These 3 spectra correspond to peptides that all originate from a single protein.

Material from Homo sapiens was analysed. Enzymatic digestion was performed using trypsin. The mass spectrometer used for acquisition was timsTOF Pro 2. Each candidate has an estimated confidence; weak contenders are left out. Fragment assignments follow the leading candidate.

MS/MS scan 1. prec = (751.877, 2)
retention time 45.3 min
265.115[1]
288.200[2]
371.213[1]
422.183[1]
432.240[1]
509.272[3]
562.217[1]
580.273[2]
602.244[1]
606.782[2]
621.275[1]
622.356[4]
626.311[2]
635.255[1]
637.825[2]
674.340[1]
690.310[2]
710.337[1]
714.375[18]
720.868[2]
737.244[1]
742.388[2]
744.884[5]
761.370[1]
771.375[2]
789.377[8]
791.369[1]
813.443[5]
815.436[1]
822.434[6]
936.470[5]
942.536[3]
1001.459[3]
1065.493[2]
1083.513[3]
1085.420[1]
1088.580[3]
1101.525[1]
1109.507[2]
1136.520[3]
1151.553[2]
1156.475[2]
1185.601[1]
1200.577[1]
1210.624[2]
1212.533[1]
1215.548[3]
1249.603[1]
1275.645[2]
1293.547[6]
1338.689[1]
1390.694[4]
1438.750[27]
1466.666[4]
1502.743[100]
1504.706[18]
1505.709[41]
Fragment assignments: y2 288.200; y6 714.375; y7 813.443; y9 1088.580; y11++ 637.825; b5 562.217; b6 690.310; b7 789.377; b9 1001.459; b11 1215.548; y10-NH3 1200.577; b6-CH4SO 626.311; b7-H2O 771.375; b10-NH3 1083.513; b11-CH4SO 1151.553; prec 1502.743
ID: VEGEM[+15.9949]KVPDVDIR [confident]
Likely interfering peptide: YEEM[+15.9949]NAEISQFK/2 at m/z 752.83, with y4 509.272; y5 622.356; y7 822.434; y8 936.470

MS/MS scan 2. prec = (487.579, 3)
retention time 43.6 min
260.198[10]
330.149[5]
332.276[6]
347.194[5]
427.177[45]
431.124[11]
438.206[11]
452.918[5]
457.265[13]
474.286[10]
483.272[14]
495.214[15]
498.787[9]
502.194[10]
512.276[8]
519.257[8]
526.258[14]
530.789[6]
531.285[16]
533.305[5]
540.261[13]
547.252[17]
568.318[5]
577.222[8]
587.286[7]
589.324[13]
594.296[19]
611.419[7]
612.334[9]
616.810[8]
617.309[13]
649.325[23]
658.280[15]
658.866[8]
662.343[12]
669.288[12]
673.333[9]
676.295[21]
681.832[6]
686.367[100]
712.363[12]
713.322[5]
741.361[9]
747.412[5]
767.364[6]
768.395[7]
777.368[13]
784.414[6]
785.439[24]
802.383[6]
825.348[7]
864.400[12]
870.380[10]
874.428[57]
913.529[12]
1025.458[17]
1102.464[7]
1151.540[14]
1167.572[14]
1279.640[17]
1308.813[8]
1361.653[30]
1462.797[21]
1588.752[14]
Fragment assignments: y2 260.198; y4 474.286; y5 589.324; y6 686.367; y7 785.439; y8 913.529; y8++ 457.265; y9++ 530.789; y11++ 616.810; y12 1361.653; b6 676.295; y7-NH3 768.395; y9-CH4SO++ 498.787; b6-H2O 658.280; internal-PDVD 427.177; internal-PDVDI 540.261
ID: VEGDM[+15.9949]KVPDVDIK [confident]

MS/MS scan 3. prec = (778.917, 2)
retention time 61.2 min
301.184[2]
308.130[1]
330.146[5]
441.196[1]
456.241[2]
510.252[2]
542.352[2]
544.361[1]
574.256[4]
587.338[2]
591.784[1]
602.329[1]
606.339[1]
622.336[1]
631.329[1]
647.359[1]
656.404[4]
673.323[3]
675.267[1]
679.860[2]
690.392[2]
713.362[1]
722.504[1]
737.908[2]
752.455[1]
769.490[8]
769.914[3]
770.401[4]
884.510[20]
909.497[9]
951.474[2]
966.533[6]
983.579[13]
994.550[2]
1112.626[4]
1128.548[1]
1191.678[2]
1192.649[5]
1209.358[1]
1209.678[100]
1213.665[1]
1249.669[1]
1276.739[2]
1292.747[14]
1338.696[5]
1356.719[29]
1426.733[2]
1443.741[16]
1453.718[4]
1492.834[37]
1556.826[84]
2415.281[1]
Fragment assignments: y3 301.184; y6 656.404; y7 769.490; y8 884.510; y9 983.579; y10 1112.626; y11 1209.678; y12 1356.719; y13 1443.741; b5 574.256; b6 673.323; b10 1128.548; y7-NH3 752.455; y11-H2O 1191.678; y11-NH3 1192.649; y12-H2O 1338.696; y13-NH3 1426.733; y13-H2O++ 713.362; b3-H2O 330.146; b5-CH4SO 510.252; b9-CH4SO 951.474; b12-CH4SO 1249.669; prec-H2O++ 769.914; prec-NH3++ 770.401; prec 1556.826; internal-PEVD 441.196; internal-DLNL 456.241
ID: ISM[+15.9949]PEVDLNLKGPK [confident]

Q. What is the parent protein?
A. Neuroblast differentiation-associated protein AHNAK (AHNAK, Q09666).